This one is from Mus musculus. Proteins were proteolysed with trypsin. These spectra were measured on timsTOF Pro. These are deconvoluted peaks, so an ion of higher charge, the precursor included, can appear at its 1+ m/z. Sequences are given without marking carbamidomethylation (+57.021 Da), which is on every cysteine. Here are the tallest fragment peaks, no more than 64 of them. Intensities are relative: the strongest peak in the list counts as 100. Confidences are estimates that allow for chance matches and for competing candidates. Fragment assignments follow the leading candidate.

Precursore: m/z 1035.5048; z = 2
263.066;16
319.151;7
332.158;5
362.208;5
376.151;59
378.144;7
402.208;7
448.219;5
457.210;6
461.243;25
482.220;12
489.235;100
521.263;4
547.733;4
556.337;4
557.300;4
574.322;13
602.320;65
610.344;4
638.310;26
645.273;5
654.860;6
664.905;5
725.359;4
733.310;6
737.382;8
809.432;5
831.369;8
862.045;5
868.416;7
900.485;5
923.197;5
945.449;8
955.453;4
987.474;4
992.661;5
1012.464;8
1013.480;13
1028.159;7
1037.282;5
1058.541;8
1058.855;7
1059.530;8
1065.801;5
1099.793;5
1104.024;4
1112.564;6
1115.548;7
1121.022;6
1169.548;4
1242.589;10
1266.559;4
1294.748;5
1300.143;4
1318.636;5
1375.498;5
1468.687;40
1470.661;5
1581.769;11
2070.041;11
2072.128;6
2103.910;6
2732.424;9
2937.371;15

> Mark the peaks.
b2	263.066
b3	376.151
PEMV internal	457.210
a4	461.243
y4	482.220
b4	489.235
a5	574.322
b5	602.320
y6	638.310
y7	737.382
y8	868.416
y9	955.453
y10	1012.464
b9	1058.541
b10	1115.548
y12	1242.589
y14	1468.687
y15	1581.769

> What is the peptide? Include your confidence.
DM[Oxidation]IILPEMVGSMVGVYN[Deamidated]GK
Probability: 90%